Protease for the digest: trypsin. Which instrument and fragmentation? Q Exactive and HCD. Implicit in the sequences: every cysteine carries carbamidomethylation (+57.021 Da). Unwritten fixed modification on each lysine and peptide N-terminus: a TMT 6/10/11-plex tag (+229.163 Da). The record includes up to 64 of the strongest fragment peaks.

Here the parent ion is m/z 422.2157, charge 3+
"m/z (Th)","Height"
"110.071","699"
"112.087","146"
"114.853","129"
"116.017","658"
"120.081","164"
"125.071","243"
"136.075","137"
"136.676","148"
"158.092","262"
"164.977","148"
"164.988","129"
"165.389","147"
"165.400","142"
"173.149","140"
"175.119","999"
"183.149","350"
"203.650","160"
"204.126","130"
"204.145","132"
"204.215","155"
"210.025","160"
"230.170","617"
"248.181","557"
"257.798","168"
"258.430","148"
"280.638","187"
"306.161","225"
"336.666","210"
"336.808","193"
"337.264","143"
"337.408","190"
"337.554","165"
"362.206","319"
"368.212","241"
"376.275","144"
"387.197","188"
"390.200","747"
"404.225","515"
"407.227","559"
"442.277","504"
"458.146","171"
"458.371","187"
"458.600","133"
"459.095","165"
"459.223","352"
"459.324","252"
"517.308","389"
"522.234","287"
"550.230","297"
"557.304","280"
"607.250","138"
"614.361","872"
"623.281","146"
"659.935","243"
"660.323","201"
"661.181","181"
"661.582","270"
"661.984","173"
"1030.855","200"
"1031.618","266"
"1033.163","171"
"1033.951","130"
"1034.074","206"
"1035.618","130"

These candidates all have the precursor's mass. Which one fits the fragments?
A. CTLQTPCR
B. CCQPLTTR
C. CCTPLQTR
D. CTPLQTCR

C. Number of matched b and y ions: 2 for A, 3 for B, 6 for C and 2 for D.

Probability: 99%
Identified fragments: y1 +R = 175.119, y3 +QT = 404.225, y4 +L = 517.308, y5 +P = 614.361, b1 +C = 390.200, b2 +C = 550.230, y1-NH3 = 158.092, y3-NH3 = 387.197, a1 = 362.206, a2 = 522.234, a3 = 623.281, imm R-NH3 = 112.087, cleaved tag = 230.170